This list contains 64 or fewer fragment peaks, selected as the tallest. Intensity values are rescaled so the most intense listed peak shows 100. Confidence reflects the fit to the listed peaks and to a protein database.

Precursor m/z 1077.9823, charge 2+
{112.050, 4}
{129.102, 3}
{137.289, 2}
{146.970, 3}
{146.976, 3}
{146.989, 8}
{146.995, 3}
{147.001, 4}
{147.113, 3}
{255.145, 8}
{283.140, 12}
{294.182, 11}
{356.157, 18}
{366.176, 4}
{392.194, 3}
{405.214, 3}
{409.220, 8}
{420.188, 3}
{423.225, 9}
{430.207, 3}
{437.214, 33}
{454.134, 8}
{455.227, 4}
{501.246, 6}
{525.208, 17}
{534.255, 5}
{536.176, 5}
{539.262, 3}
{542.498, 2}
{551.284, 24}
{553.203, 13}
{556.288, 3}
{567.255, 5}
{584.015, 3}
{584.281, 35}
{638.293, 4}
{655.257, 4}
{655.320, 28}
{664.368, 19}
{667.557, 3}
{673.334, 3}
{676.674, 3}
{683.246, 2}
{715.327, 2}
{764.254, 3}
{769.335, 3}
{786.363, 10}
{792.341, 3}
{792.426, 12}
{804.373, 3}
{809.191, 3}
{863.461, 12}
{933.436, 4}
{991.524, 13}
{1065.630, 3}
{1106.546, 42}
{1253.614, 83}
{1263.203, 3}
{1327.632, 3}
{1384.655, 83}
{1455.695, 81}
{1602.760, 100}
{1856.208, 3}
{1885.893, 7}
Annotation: y(1)-H2O 129.102, y(1) 147.113, y(2) 294.182, b(4)-H3PO4 356.157, y(3)-H2O 405.214, y(3) 423.225, b(4) 454.134, b(5)-H3PO4 455.227, a(5) 525.208, y(4)-NH3 534.255, b(5)-NH3 536.176, y(4) 551.284, b(5) 553.203, y(5) 664.368, b(7)-H3PO4 673.334, b(6)-NH3 683.246, y(6) 792.426, b(8)-H3PO4 804.373, y(7) 863.461, y(8) 991.524, y(9) 1106.546, y(10) 1253.614, y(11) 1384.655, y(12) 1455.695, y(13) 1602.760
Rank 1: ATS(ph)NVFAMFDQAQIQEFK, low, 55%; alternatively AT(ph)SNVFAMFDQAQIQEFK, low, 40%
The doubt is over which residue is modified.

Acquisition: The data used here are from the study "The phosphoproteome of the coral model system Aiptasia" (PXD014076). The sample was taken from Exaiptasia diaphana. Proteins were proteolysed with trypsin. Peaks come from MaxQuant's processed lists, in which most multiply charged fragments are given as 1+.